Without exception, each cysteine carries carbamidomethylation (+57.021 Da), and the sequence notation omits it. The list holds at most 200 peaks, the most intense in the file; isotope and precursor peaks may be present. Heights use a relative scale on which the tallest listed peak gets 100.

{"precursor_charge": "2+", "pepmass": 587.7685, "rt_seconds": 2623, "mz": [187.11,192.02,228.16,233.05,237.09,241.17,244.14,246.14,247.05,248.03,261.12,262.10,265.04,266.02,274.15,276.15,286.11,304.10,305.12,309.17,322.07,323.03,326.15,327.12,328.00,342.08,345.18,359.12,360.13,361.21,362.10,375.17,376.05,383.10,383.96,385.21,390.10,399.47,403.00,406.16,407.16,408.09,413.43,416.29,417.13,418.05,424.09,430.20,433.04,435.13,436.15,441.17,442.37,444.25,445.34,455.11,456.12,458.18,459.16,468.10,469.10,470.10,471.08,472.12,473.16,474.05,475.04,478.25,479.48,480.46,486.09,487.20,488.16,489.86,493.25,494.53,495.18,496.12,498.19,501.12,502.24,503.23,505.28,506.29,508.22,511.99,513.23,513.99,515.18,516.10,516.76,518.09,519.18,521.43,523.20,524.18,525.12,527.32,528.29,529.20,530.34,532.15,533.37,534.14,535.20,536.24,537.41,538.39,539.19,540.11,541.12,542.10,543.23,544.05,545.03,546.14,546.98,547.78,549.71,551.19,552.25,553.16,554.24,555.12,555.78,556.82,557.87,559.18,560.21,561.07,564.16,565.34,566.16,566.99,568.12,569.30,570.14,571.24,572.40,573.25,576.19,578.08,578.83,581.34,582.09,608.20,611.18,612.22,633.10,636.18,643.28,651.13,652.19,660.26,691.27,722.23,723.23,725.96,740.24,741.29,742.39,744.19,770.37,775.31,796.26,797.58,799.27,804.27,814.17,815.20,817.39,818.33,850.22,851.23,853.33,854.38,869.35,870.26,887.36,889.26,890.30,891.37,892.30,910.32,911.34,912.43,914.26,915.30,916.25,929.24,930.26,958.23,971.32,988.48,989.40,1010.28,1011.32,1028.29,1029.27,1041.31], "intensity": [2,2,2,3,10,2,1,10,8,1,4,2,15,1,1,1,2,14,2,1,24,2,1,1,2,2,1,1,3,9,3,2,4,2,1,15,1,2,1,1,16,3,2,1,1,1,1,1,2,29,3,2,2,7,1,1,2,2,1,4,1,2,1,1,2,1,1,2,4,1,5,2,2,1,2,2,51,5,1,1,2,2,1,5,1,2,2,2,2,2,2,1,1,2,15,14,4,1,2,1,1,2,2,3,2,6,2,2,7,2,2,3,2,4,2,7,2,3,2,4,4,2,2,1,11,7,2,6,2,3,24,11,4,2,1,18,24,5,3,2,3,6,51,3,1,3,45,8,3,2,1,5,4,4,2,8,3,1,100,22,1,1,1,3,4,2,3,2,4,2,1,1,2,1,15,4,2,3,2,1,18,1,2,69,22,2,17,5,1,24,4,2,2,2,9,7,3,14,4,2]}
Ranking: {"M(+31.99)TGLESYDVK": "90%"}
Mods: dioxidation on M1
Chemical formula: C49H79N11O20S
Backbone bonds with an ion: 8 of 9
Measured neutral mass: 1173.522 Da
Peak annotations: [(246.14, "y2"), (361.21, "y3"), (524.18, "y4"), (611.18, "y5"), (740.24, "y6"), (853.33, "y7"), (910.32, "y8"), (265.04, "b2"), (322.07, "b3"), (435.13, "b4"), (564.16, "b5"), (651.13, "b6"), (814.17, "b7"), (929.24, "b8"), (1028.29, "b9"), (722.23, "y6-H2O"), (304.10, "b3-H2O"), (546.14, "b5-H2O"), (633.10, "b6-H2O"), (796.26, "b7-H2O"), (1010.28, "b9-H2O"), (237.09, "a2"), (407.16, "a4"), (578.83, "precursor-H2O^2+"), (362.10, "y3 13C"), (436.15, "b4 13C"), (525.12, "y4 13C"), (546.98, "b5-H2O 13C"), (565.34, "b5 13C"), (612.22, "y5 13C"), (741.29, "y6 13C"), (815.20, "b7 13C"), (854.38, "y7 13C"), (911.34, "y8 13C"), (930.26, "b8 13C"), (1029.27, "b9 13C")]

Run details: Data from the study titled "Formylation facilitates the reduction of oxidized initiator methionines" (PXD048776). The sample analysed here came from Escherichia coli. The peptides come from proteins digested with trypsin. How were the ions fragmented? By CID. Expect fragment mass errors of up to 0.5 m/z.